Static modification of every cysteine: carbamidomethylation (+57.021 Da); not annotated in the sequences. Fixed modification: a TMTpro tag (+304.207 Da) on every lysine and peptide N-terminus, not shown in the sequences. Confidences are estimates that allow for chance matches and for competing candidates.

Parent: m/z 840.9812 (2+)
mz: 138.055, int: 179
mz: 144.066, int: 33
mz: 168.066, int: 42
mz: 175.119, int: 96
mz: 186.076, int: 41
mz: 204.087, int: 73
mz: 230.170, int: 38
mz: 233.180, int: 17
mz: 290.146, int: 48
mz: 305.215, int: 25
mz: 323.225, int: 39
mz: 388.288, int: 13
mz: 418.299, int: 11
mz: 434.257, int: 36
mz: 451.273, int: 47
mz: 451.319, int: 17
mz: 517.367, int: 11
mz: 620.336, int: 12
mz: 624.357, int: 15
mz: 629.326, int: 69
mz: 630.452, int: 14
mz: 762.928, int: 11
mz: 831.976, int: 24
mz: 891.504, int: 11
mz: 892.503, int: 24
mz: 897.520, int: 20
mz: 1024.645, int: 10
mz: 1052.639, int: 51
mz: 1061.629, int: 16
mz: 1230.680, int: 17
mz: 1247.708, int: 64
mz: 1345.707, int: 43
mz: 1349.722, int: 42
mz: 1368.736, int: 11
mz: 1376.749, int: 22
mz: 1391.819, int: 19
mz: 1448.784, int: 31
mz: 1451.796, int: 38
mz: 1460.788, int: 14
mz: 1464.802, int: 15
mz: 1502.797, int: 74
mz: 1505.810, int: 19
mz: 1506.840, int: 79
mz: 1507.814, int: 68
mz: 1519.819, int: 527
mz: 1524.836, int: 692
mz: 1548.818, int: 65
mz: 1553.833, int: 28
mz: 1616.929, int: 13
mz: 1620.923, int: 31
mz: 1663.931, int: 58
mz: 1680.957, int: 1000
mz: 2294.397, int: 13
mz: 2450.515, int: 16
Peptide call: EWKPLEDR [0.90]
Elemental formula: C64[13C]14H123N15[15N]4O21
Calculated monoisotopic mass: 1679.9492 Da
Matched intensity: 39%
Cleavages seen: 5 of 7
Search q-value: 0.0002
Source protein: Choline transporter-like protein 1 (Slc44a1, Q8VII6)
Position in protein: 16-23
Observed mass: 1679.948 Da
Order taken from the database: P4-E6
Peak annotations: y1 = 175.119; y2 = 290.146; cleaved tag = 305.215; b1 = 434.257; b2 = 620.336; y7++ = 624.357; y5 = 629.326; parent-H2O++ = 831.976; a3 = 1024.645; b3 = 1052.639; y6 = 1061.629; y7-NH3 = 1230.680; y7 = 1247.708; b6 = 1391.819; b7 = 1506.840; parent = 1680.957

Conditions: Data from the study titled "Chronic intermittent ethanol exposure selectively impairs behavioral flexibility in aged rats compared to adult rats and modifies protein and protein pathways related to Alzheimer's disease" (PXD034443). The sample was sourced from Rattus norvegicus. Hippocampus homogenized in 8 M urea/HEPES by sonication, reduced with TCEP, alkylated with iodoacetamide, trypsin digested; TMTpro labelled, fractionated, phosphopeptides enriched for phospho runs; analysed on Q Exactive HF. Recorded for this sample: material: hippocampus; time: young adult (8 weeks old at start); tmt mix: ethanol gavage and water gavage rats; fraction: 2. Enzyme used for proteolysis: trypsin. MS instrument: Q Exactive HF.